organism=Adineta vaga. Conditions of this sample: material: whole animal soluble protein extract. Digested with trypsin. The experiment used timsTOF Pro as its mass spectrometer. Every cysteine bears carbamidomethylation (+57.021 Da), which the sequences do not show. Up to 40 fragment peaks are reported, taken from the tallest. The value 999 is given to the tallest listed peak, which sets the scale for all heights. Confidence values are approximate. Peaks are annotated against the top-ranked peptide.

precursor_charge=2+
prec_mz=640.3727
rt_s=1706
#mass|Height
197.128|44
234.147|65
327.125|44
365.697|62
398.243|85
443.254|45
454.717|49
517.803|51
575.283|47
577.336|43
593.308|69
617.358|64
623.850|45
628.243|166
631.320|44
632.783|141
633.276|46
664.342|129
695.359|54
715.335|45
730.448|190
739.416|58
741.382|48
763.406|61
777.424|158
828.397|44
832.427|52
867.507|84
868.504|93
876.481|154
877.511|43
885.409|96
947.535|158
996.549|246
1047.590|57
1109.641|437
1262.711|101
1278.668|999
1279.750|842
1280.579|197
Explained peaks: 234.147 y2 +SK | 730.448 y7 | 867.507 y8 +H | 996.549 y9 +E | 1109.641 y10 +I | 664.342 b6 | 777.424 b7 +L | 947.535 b9 +VA | 398.243 int NLVA | 868.504 y8 isotope
Plausible peptides:
- AVIEHNLVAVSK: 99%
Mods: none
Molecular formula: C57H98N16O17
Share of listed intensity explained: 30%
Backbone bonds with an ion: 8 of 11